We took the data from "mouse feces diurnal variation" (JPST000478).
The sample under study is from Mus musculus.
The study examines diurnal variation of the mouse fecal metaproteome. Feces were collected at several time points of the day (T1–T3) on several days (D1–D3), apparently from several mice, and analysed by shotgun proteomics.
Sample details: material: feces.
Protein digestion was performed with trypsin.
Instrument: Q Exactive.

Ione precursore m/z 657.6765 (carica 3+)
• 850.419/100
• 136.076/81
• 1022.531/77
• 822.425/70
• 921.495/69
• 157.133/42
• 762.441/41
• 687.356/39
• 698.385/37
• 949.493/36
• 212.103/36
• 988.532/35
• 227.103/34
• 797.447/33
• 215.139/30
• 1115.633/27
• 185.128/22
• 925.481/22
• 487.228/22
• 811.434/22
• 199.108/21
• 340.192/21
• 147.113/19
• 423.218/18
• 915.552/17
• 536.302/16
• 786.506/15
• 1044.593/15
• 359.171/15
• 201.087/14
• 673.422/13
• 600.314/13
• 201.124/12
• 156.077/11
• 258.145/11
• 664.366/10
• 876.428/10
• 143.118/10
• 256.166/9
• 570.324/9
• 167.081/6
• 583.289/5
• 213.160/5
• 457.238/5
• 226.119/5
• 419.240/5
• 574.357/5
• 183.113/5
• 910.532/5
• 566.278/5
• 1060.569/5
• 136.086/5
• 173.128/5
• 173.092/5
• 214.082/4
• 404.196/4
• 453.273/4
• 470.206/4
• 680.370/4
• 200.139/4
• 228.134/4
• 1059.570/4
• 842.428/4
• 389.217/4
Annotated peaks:
136.08	Imm-Y
147.11	y1
212.10	internal PGG
258.15	y2-H2O
359.17	internal PNF
389.22	internal FQL
419.24	b3
487.23	internal PNFQ
536.30	y4
600.31	internal PNFQL
664.37	y5
687.36	b7
811.43	y6
822.43	a8
850.42	b8
921.50	a9
925.48	y7
949.49	b9
1022.53	y8
Peptide matches: {"YVRPGGGYVPNFQLFEK": 0.99}
Modifications: none
Molecular formula: C94H135N23O24
Monoisotopic mass: 1970.0050 Da
Error: +1.3 ppm
Matched intensity: 53%
Bonds covered: 9 of 16
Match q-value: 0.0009
Protein match: Glutathione peroxidase 6 (Gpx6, Q91WR8)
Order not fixed by the main ion series: Y1-R3, P4-G7, L14-E16